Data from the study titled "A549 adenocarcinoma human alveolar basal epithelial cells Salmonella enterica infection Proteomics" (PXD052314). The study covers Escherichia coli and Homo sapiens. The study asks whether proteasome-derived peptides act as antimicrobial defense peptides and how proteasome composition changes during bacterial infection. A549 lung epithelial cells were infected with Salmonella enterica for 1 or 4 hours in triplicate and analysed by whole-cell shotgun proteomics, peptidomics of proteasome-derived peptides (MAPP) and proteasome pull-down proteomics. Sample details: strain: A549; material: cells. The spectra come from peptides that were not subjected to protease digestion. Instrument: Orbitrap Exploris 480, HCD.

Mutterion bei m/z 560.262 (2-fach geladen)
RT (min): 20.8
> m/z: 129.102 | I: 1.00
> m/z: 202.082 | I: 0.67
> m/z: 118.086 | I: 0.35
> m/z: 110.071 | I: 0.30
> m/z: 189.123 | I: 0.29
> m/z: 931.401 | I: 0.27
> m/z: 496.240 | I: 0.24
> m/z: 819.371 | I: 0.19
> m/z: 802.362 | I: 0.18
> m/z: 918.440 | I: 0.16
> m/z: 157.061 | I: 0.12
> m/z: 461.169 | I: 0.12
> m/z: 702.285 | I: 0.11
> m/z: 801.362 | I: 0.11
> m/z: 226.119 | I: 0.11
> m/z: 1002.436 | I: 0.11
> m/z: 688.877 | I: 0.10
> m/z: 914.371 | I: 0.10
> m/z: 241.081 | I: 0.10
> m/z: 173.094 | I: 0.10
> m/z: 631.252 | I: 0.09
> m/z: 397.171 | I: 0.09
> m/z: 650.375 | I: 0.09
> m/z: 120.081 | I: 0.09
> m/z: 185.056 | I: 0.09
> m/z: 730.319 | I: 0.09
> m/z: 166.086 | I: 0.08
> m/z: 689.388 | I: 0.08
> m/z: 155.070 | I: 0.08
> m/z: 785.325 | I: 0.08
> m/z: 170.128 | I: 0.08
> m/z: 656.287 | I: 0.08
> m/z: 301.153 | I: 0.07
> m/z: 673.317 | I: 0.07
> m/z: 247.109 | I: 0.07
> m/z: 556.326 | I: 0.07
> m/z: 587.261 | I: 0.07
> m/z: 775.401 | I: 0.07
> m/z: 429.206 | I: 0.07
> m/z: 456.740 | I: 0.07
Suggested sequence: SNVDKEEEAV
Confidence: 99%
Modifications: none; Calculated monoisotopic mass: 1118.5091 Da; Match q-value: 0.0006; Source protein: Proliferating cell nuclear antigen (PCNA, P12004); Location: 186-195; Taxon: Homo sapiens; Observed mass: 1118.509 Da
Marked peaks: 118.09 (y1); 185.06 (b2-NH3); 189.12 (y2); 202.08 (b2); 301.15 (b3); 656.29 (b6-NH3); 673.32 (b6); 785.33 (b7-NH3); 801.36 (y7-H2O); 802.36 (b7); 819.37 (y7); 914.37 (b8-NH3); 918.44 (y8); 931.40 (b8); 1002.44 (b9)